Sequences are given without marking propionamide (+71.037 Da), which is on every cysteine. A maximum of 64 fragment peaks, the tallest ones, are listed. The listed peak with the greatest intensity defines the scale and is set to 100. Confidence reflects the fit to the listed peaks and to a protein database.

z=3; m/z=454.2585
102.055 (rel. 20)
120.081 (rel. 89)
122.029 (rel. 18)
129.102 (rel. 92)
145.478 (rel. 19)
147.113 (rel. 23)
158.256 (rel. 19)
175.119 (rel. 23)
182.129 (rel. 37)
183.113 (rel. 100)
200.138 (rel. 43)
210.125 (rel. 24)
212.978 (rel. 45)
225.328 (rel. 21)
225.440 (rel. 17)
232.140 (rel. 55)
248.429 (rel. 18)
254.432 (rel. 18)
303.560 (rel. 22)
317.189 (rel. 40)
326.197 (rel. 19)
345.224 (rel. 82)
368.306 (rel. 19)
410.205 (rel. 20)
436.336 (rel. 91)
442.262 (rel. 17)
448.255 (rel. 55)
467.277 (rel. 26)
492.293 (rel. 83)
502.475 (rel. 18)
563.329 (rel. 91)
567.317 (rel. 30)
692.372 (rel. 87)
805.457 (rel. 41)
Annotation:
175.119	y1
232.140	y2
345.224	y3
492.293	y4
563.329	y5
692.372	y6
805.457	y7
467.277	y8^2
567.317	y10^2
210.125	b2-H2O
410.205	b4-H2O
326.197	b6-H2O^2
200.138	a2
448.255	parent-H2O^3
102.055	imm. E
120.081	imm. F
Plausible peptides:
- QVAEKLEAFLGR: 99%
Formula: C61H101N17O18
Calculated monoisotopic mass: 1359.7510 Da
Explained intensity: 55%
Cleavages seen: 9 of 11

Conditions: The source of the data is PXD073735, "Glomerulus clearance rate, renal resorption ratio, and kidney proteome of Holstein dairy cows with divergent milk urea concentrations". Sample species: Bos taurus. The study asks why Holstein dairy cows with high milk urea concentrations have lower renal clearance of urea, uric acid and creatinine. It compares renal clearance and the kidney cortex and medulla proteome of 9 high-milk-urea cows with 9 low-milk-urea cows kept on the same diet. Recorded for this sample: strain: German Holstein; material: kidney cortex and medulla; medium: total mixed ration, 15% crude protein. For digestion, trypsin was used. Instrument | Q Exactive HF.